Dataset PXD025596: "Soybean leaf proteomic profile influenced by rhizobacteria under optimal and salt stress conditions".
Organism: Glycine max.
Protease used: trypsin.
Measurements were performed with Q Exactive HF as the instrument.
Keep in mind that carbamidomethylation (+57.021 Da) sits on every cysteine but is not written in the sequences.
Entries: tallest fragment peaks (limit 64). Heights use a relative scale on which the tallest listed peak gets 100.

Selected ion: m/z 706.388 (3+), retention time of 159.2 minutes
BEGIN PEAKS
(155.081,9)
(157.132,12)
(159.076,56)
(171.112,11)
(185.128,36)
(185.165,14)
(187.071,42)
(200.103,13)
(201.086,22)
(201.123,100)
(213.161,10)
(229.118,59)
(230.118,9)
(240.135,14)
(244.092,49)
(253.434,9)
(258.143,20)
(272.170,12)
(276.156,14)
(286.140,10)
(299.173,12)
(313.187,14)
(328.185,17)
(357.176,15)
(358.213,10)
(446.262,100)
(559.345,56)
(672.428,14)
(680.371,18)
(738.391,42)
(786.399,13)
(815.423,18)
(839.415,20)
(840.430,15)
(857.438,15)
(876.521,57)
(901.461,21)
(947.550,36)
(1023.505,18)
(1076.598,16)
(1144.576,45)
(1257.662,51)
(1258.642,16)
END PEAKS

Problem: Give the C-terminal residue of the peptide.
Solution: Lysine (K)

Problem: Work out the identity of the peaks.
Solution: internal LA-CO (157.132) | a2 (159.076) | internal IG (171.112) | internal LA (185.128) | b2 (187.071) | internal AE (201.086) | internal SL (201.123) | b3 (244.092) | y2-H2O (258.143) | y2 (276.156) | y4 (446.262) | y5 (559.345) | y6 (672.428) | b9 (786.399) | b10-H2O (839.415) | b10 (857.438) | y8 (876.521) | y9 (947.550) | y10 (1076.598)

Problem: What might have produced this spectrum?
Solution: DAGTGSLLAALAEAGFLIGLEK (prob. 99%)

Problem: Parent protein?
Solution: non-reducing end alpha-L-arabinofuranosidase (LOC100806458, I1JMY1), residues 470 to 491; number of other genes with the same peptide: 1.